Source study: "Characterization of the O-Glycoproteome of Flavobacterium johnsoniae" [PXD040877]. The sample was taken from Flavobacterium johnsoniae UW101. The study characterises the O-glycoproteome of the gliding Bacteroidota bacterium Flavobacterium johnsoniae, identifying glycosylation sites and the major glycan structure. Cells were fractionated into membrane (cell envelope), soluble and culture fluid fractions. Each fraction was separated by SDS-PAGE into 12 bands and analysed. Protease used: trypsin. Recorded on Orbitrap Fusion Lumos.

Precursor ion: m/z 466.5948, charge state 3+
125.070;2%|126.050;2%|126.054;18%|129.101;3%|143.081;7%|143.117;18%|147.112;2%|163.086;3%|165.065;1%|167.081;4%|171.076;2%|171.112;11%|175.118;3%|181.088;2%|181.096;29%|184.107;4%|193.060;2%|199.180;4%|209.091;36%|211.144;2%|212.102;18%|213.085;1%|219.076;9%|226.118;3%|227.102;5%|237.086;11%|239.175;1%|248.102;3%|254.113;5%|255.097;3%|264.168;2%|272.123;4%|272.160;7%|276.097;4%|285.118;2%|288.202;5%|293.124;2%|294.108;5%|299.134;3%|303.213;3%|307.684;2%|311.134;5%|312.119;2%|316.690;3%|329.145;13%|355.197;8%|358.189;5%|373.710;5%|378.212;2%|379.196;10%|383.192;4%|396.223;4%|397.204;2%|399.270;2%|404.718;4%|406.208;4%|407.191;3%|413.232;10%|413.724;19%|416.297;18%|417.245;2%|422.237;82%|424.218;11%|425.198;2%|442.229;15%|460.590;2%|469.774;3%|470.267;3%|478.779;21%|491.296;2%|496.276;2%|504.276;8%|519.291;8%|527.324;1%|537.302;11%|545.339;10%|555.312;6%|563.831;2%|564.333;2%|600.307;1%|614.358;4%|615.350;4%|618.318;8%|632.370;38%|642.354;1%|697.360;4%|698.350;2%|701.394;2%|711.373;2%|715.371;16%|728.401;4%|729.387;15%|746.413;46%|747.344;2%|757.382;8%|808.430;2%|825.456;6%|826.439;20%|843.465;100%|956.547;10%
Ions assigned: [(129.101, "y1-H2O+"), (143.081, "a1+"), (143.117, "int. GI-CO"), (147.112, "y1+"), (171.076, "b1+"), (171.112, "int. GI"), (184.107, "int. PN-CO"), (211.144, "int. LP"), (212.102, "int. PN"), (254.113, "b2-H2O+"), (255.097, "b2-NH3+"), (264.168, "y4-H2O++"), (272.123, "b2+"), (272.160, "int. TGI"), (299.134, "int. PNS"), (303.213, "y2+"), (307.684, "y5-H2O++"), (311.134, "b3-H2O+"), (312.119, "b3-NH3+"), (316.690, "y5++"), (329.145, "b3+"), (373.710, "y6++"), (399.270, "y3-NH3+"), (413.232, "y7-H2O++"), (413.724, "y7-NH3++"), (416.297, "y3+"), (422.237, "y7++"), (424.218, "b4-H2O+"), (425.198, "b4-NH3+"), (442.229, "b4+"), (460.590, "parent-H2O+++"), (469.774, "y8-H2O++"), (470.267, "y8-NH3++"), (478.779, "y8++"), (527.324, "y4-H2O+"), (537.302, "b5-H2O+"), (545.339, "y4+"), (555.312, "b5+"), (563.831, "y10++"), (564.333, "y10++ isotope"), (614.358, "y11++"), (615.350, "y5-NH3+"), (632.370, "y5+"), (697.360, "int. PNSELR"), (728.401, "y6-H2O+"), (729.387, "y6-NH3+"), (746.413, "y6+"), (825.456, "y7-H2O+"), (826.439, "y7-NH3+"), (843.465, "y7+"), (956.547, "y8+")]
Sequence: (+42.01)-QTGILPNSELRK (90%)
Calculated mass: 1396.7674 Da
Intensity explained: 69%
Backbone bonds with an ion: 11 of 11
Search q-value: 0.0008
Source protein: SusC-like TonB-dependent receptor (Fjoh_0403, A5FMY7)
Residues: 387-398
Measured neutral mass: 1396.763 Da
Residues whose order the peaks leave open: none